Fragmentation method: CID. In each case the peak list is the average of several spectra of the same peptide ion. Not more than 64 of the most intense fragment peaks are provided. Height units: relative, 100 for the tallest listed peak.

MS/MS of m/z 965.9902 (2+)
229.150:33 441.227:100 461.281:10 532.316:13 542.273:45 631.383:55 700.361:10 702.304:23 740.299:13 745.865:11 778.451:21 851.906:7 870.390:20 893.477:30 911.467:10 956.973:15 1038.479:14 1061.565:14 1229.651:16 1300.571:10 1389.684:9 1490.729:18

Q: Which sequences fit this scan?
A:
* HLPLAVFDAPPAC[Carbamidomethyl]TPDPL	probable

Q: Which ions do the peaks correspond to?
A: 229.150: y2+, 441.227: y4+, 542.273: y5+, 702.304: y6+, 870.390: y8+, 1038.479: y10+, 1300.571: y12+, 461.281: b4+, 532.316: b5+, 631.383: b6+, 778.451: b7+, 893.477: b8+, 1061.565: b10+, 1229.651: b12+, 1389.684: b13+, 1490.729: b14+, 745.865: b14++, 851.906: b16++, 956.973: parent-H2O++

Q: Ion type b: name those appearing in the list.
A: b4, b5, b6, b7, b8, b10, b12, b13, b14 and b16.

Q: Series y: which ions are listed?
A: y2, y4, y5, y6, y8, y10 and y12.

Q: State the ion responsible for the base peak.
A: The peak at m/z 441.227 is assigned to y4+, which represents the last 4 residues (PDPL), charge 1+.